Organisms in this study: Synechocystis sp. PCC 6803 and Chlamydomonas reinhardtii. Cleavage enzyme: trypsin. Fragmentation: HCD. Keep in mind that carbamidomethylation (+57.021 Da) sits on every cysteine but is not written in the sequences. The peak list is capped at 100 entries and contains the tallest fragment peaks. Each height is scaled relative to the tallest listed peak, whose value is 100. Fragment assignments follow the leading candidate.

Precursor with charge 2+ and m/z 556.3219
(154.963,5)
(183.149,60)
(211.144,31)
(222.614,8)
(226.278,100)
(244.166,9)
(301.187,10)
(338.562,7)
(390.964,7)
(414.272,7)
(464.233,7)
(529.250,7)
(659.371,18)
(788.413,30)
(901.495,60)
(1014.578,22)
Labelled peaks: y9 (901.495); a2 (183.149); b2 (211.144); y8 (788.413); y10 (1014.578); y7 (659.371); y3 (301.187); y2 (244.166); y4 (414.272)
Likeliest peptide: PLLESGTLGPK (0.99)
Chemical formula: C50H86N12O16 | Share of listed intensity explained: 64% | Bond coverage: 7 of 10 | Organism: Chlamydomonas reinhardtii | Order taken from the database: S5-T7, P10-K11